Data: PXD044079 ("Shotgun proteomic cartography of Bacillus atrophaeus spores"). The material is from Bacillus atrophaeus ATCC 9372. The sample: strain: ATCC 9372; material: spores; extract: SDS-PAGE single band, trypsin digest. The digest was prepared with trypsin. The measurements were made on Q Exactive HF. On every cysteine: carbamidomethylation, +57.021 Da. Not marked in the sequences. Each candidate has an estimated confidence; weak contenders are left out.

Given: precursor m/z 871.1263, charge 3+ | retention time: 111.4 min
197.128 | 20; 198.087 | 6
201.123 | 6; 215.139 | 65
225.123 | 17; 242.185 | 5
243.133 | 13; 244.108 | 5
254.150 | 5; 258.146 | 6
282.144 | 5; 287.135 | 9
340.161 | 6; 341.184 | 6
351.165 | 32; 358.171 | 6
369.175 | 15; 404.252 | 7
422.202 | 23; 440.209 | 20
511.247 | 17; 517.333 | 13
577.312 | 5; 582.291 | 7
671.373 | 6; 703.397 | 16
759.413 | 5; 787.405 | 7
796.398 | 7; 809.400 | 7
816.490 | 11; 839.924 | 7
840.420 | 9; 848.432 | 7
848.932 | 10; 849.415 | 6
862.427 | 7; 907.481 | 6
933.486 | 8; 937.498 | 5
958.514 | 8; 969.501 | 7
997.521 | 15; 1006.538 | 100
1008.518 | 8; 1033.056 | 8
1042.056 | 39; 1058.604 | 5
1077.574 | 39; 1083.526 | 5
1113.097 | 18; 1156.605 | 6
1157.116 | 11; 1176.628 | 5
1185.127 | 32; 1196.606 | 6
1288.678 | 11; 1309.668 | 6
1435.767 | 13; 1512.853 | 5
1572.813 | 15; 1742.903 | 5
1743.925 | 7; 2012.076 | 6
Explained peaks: [(215.139, "a2"), (225.123, "b2-H2O"), (242.185, "internal LK"), (243.133, "b2"), (258.146, "y2-H2O"), (282.144, "b3-H2O"), (287.135, "internal GSAA"), (341.184, "internal AAPT"), (369.175, "b4-H2O"), (404.252, "y3"), (440.209, "b5-H2O"), (511.247, "b6-H2O"), (517.333, "y4"), (577.312, "internal PTAGLH"), (582.291, "b7-H2O"), (703.397, "y6"), (816.490, "y7"), (907.481, "y16++"), (997.521, "y18-H2O++"), (1006.538, "y18++"), (1033.056, "y19-H2O++"), (1042.056, "y19++"), (1058.604, "y9"), (1077.574, "y20++"), (1113.097, "y21++"), (1156.605, "y22++"), (1157.116, "y22++ iso1"), (1176.628, "y23-NH3++"), (1185.127, "y23++"), (1288.678, "y11"), (1435.767, "y12"), (1572.813, "y13"), (1742.903, "y15"), (2012.076, "y18")]
Candidate peptides:
1) EIGSAAAPTAGLHFTEEILGELKEK (0.99)
Modifications: none | Molecular formula: C116H187N29O39 | Calculated monoisotopic mass: 2610.3541 Da | Cleavages seen: 16 of 24 | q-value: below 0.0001 | Source protein: S-adenosylmethionine:tRNA ribosyltransferase-isomerase (queA, A0ABM5LZB6) | Protein positions: 171-195 | Organism: Bacillus atrophaeus | Observed mass: 2610.357 Da